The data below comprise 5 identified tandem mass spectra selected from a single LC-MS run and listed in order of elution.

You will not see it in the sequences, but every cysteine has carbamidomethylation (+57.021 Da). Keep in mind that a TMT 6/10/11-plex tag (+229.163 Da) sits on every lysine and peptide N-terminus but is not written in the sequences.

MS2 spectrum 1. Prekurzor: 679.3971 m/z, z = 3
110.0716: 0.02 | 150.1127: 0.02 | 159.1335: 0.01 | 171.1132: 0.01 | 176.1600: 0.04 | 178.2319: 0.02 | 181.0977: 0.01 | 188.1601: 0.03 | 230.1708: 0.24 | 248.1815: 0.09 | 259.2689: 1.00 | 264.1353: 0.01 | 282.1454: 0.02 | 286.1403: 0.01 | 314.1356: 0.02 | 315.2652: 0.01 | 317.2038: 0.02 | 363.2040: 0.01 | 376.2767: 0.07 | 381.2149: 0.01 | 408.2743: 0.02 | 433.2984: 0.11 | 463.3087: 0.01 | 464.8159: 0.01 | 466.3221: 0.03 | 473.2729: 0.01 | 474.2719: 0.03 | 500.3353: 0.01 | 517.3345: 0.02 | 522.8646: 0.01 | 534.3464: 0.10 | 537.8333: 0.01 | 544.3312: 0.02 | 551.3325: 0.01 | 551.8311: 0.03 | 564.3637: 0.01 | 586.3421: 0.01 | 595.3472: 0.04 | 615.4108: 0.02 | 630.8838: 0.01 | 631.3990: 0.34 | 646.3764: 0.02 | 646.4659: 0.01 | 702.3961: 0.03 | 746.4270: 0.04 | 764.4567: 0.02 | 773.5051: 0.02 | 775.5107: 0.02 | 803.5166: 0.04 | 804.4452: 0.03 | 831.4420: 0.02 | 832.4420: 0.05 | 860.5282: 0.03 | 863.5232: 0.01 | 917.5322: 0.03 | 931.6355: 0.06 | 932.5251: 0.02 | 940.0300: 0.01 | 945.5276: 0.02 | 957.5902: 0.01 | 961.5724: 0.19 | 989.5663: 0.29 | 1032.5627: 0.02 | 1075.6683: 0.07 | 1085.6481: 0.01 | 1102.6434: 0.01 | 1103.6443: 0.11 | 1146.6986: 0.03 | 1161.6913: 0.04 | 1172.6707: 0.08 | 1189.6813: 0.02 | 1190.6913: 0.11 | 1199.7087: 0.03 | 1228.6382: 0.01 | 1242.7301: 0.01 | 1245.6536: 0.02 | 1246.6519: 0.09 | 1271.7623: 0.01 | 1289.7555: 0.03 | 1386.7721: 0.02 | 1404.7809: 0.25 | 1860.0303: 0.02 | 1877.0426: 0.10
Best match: SKEGEISVDPTGK as its M+2 isotope
Confidence: 99%
Chemical formula: C80[13C]12H155N18[15N]3O29; Source protein: Uncharacterized protein YlxR (ylxR, P32728); Position in protein: 30-42; Order taken from the database: K2-G4
Peak assignments:
ion	m/z
y4	631.3990
b5	989.5663
whole tag	230.1708
a5	961.5724
b7 isotope	1190.6913
y2	433.2984
b6 isotope	1103.6443
y3	534.3464
b7-NH3	1172.6707
y1	376.2767
b7++	595.3472
y5	746.4270
a7	1161.6913
b9++	702.3961
b4	860.5282
b6++	551.8311
y7	932.5251
b7	1189.6813
internal DPT	314.1356
a3	775.5107
internal KEG	544.3312
b1	317.2038
b7-H2O++	586.3421
a2	646.4659
b6	1102.6434

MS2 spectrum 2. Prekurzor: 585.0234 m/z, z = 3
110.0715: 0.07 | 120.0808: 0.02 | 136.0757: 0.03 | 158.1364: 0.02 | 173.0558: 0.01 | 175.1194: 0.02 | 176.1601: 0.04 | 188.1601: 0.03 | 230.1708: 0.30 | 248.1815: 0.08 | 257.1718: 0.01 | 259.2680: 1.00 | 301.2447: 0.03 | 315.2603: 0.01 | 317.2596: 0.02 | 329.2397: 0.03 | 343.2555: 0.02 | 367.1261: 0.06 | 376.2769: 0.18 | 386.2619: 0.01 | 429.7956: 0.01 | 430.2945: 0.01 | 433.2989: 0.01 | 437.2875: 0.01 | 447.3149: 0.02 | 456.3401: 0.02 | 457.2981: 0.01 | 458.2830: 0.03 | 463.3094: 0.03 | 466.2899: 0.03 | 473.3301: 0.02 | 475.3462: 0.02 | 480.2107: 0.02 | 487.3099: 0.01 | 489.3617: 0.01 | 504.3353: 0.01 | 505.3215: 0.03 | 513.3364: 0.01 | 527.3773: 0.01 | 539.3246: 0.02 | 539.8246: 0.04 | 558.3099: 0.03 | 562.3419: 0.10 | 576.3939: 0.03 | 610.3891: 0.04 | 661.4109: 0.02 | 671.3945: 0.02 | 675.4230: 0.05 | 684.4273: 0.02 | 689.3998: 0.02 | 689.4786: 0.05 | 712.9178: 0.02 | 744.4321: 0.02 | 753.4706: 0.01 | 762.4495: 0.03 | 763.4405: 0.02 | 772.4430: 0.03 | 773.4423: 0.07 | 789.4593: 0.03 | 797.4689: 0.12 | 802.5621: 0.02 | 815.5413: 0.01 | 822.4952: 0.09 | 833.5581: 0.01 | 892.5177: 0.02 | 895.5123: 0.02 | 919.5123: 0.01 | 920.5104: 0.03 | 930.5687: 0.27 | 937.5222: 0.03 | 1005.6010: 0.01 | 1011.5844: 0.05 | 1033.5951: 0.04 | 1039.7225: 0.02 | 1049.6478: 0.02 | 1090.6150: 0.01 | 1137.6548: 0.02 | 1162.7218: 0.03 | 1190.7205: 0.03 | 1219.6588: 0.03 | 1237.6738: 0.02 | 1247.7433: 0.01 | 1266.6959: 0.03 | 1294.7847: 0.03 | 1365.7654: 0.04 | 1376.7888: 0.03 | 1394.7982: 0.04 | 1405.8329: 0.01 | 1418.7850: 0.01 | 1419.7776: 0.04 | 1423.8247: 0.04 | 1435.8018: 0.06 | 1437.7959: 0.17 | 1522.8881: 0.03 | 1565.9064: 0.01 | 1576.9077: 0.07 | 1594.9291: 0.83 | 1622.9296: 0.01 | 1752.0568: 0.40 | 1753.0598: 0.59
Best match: VEKDFLGEK as its M+1 isotope
Confidence: 99%
Chemical formula: C72[13C]12H137N14[15N]3O22; Source protein: Aspartate ammonia-lyase (ansB, P26899); Position in protein: 10-18; Order taken from the database: none
Peak assignments:
ion	m/z
p isotope	1753.0598
p	1752.0568
whole tag	230.1708
b4	930.5687
y1	376.2769
y3	562.3419
y5	822.4952
y4	675.4230
y8	1423.8247
b5++ isotope	539.8246
b1	329.2397
b8	1376.7888
y6	937.5222
a1	301.2447
b6	1190.7205
y6-H2O isotope	920.5104
b2	458.2830
y7	1294.7847
a6	1162.7218
y2	505.3215
b5++	539.3246
Imm-F	120.0808
b7	1247.7433
y2-H2O	487.3099
b3	815.5413
y6-H2O	919.5123

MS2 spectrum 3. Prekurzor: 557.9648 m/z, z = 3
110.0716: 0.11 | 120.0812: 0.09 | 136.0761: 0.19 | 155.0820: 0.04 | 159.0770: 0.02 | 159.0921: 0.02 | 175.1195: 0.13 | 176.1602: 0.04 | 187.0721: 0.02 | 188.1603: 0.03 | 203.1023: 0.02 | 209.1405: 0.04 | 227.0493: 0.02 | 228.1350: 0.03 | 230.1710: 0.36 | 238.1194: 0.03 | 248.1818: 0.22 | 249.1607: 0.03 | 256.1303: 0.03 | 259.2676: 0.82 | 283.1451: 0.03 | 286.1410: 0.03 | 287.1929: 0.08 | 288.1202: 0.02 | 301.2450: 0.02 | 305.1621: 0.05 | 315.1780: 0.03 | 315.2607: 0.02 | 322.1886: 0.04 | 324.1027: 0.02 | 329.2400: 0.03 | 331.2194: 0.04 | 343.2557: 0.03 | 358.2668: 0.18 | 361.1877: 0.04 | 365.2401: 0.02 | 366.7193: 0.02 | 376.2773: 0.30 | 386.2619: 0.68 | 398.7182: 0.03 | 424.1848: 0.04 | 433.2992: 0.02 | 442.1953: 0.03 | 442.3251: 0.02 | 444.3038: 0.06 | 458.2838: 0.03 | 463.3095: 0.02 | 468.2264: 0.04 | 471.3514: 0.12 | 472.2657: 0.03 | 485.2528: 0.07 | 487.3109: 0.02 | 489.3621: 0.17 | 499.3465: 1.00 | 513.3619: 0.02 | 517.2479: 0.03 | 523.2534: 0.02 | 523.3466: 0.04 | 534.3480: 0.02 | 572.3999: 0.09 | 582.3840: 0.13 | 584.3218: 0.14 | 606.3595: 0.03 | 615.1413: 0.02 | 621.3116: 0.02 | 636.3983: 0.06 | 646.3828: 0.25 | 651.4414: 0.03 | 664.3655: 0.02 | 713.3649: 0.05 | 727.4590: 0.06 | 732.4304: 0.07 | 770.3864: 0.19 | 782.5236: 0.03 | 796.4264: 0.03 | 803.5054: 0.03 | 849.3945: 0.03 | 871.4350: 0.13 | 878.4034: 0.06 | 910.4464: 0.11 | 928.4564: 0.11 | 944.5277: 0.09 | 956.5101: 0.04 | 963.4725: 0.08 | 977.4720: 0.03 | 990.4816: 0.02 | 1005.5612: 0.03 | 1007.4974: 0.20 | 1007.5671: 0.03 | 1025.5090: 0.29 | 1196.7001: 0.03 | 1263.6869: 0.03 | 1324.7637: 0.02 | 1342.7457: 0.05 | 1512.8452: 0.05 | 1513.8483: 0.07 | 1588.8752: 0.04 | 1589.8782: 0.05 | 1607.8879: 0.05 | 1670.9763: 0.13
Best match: GVIM[+15.9949]PGTGEVYFR as its M+1 isotope
Confidence: 99%
Chemical formula: C73[13C]4H120N17[15N]O21S; Source protein: Oligopeptide-binding protein OppA (oppA, P24141); Position in protein: 528-540; Order taken from the database: none
Peak assignments:
ion	m/z
b3	499.3465
b2	386.2619
whole tag	230.1710
y9	1025.5090
b4	646.3828
y9-H2O	1007.4974
Imm-Y	136.0761
y6	770.3864
a2	358.2668
y4	584.3218
y7	871.4350
y1	175.1195
b4-CH4SO	582.3840
a3	471.3514
y8	928.4564
y8-H2O	910.4464
Imm-F	120.0812
b1	287.1929
y3	485.2528
y2-NH3	305.1621
y5	713.3649
internal PG	155.0820
y2	322.1886
y3-NH3	468.2264
internal PGTGE	442.1953
internal PGT-H2O	238.1194
internal PGT	256.1303
internal GEV	286.1410
internal GT	159.0770
internal GE	187.0721
internal TGE	288.1202

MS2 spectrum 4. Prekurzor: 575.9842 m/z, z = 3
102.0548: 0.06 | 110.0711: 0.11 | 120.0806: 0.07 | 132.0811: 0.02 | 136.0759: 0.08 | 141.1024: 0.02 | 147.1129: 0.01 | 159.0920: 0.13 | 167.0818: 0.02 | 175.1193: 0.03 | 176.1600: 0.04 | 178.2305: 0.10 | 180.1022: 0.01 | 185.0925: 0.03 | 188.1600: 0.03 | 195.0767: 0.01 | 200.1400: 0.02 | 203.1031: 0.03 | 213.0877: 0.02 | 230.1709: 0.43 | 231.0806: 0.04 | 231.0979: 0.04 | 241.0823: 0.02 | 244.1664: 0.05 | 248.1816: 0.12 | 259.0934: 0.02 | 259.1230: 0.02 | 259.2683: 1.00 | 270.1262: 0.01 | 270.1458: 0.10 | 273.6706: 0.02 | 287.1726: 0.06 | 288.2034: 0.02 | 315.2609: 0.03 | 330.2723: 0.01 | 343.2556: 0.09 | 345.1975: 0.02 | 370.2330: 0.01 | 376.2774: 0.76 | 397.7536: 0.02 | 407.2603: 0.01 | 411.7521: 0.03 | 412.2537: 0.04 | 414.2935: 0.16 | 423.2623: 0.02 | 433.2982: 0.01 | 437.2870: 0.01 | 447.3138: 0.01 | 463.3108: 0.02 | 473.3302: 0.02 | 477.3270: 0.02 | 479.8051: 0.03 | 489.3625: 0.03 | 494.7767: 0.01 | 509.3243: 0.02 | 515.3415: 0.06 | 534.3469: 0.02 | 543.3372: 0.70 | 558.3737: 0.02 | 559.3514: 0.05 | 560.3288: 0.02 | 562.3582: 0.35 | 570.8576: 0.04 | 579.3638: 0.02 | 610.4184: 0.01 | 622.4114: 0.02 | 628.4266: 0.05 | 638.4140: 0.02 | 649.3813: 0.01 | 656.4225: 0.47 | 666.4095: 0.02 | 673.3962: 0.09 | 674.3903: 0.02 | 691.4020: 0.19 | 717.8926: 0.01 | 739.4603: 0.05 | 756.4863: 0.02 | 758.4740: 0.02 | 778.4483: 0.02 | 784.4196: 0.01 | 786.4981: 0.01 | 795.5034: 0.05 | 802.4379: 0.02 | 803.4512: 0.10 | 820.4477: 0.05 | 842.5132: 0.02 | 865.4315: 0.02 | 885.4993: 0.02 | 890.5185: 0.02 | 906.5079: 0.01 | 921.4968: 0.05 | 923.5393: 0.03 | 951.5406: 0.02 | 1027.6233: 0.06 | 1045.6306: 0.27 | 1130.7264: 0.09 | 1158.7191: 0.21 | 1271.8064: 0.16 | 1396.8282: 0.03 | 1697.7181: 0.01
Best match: LAELM[+15.9949]TEEWK as its M+2 isotope
Confidence: 99%
Chemical formula: C72[13C]8H128N14[15N]2O23S; Source protein: Fatty-acid peroxygenase (cypC, O31440); Position in protein: 111-120; Order taken from the database: none
Peak assignments:
ion	m/z
y1	376.2774
b3	543.3372
b4	656.4225
whole tag	230.1709
y2	562.3582
y3	691.4020
b2	414.2935
Imm-W	159.0920
b5	803.4512
b1	343.2556
y3-H2O	673.3962
a3	515.3415
Imm-E	102.0548
a4	628.4266
y5	921.4968
b5-CH4SO	739.4603
y4	820.4477
internal TE	231.0979
a1	315.2609
internal TE-CO	203.1031
y4-H2O	802.4379
internal TE-H2O	213.0877
b4-H2O	638.4140
internal EE-H2O	241.0823
internal EE	259.0934

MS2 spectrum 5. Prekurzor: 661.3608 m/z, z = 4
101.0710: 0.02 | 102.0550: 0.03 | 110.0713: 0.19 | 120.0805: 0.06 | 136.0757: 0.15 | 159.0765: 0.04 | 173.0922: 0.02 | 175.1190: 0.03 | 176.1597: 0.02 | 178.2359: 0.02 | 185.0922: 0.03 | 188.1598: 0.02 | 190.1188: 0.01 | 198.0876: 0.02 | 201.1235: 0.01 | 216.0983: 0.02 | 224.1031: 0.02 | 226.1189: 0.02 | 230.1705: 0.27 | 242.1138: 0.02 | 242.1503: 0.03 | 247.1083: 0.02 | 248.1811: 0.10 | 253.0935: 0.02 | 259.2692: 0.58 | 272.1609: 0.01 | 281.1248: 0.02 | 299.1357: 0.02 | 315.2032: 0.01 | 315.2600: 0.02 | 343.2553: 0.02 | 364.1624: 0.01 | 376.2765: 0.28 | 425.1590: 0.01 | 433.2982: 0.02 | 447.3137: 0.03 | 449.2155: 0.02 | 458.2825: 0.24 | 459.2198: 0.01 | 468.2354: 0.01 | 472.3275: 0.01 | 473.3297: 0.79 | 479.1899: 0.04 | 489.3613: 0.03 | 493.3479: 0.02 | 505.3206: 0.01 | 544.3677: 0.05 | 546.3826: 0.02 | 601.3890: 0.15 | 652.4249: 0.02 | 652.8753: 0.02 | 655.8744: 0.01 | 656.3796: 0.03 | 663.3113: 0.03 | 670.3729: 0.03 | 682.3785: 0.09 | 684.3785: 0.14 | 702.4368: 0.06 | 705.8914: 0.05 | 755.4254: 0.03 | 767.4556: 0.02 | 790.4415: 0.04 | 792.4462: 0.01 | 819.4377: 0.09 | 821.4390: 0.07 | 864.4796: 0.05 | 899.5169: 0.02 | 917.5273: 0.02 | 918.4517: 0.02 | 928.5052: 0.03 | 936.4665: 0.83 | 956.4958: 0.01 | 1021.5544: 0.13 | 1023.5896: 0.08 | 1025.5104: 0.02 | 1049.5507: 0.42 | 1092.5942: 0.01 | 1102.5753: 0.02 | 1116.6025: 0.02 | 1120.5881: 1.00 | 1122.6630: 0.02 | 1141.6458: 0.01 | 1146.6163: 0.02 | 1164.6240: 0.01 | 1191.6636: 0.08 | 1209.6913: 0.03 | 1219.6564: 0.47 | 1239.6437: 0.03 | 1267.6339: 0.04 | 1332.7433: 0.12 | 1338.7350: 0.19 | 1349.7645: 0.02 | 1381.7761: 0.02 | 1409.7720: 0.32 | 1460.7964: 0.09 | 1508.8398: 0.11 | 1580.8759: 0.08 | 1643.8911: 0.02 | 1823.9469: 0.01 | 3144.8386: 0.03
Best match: IDPEHDIAVLQYTGGTTGAPK as its M+1 isotope
Confidence: 99%
Chemical formula: C112[13C]8H191N27[15N]2O37; Source protein: Long-chain-fatty-acid--CoA ligase (lcfA, P94547); Position in protein: 202-222; Order taken from the database: P3-E4, Y12-T13, G14-T16
Peak assignments:
ion	m/z
b8	1120.5881
b6	936.4665
y2	473.3297
b9	1219.6564
b7	1049.5507
y1	376.2765
whole tag	230.1705
b2	458.2825
Imm-H	110.0713
Imm-Y	136.0757
y4	601.3890
b4	684.3785
a7	1021.5544
b10	1332.7433
b11	1460.7964
a9	1191.6636
b5	821.4390
y5	702.4368
y3	544.3677
internal TG	159.0765
internal DPEH	479.1899
a4	656.3796
internal LQ	242.1503
internal PEHDIA	663.3113
Imm-E	102.0550
y8	917.5273
internal HD	253.0935
Imm-Q	101.0710
b8-H2O	1102.5753
b1	343.2553
y8-H2O	899.5169
a1	315.2600
b6-H2O	918.4517
internal TGG	216.0983
internal GAP	226.1189
internal TGG-H2O	198.0876
internal PEH	364.1624
a8	1092.5942
y10-NH3	1164.6240

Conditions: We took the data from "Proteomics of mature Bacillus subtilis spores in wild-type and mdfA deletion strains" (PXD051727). Sample species: Bacillus subtilis PY79. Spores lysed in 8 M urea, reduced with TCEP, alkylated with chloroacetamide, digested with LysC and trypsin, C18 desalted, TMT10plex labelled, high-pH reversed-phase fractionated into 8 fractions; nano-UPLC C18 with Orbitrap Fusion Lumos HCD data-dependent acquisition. Sample details: strain: PY79; material: mature spores; extract: high pH reversed-phase peptide fraction; fraction: 4. Digestion: trypsin.